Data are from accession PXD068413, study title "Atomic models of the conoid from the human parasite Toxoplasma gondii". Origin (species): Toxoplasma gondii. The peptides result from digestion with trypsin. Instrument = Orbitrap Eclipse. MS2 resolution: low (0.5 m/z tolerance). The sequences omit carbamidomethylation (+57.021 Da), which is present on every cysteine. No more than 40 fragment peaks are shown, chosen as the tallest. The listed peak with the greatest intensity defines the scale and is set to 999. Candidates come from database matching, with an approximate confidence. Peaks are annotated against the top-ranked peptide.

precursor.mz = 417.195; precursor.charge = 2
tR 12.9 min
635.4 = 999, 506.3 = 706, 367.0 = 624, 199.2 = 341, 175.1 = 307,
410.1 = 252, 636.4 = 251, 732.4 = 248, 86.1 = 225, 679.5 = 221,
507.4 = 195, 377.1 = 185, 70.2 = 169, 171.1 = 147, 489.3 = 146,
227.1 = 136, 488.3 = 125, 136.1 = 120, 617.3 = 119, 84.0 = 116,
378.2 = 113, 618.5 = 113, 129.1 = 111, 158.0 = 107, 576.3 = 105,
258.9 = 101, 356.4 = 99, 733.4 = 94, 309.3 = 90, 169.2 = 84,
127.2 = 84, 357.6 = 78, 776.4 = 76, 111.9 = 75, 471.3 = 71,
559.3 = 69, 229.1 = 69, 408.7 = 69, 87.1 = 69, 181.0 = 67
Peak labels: 175.1 is y1, 377.1 is y3, 506.3 is y4, 635.4 is y5, 732.4 is y6, 367.0 is y6^2+, 199.2 is b2, 158.0 is y1-NH3, 229.1 is y2-NH3, 617.3 is y5-H2O, 181.0 is b2-H2O, 171.1 is a2, 70.2 is immonium P, 507.4 is y4 M+1, 636.4 is y5 M+1, 733.4 is y6 M+1
Proposed sequence: TPEEMAR
Match confidence: near certain
Next best: none
Monoisotopic mass: 832.3749 Da
Backbone bonds with an ion: 5 of 6
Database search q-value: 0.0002
Neutral mass: 832.375 Da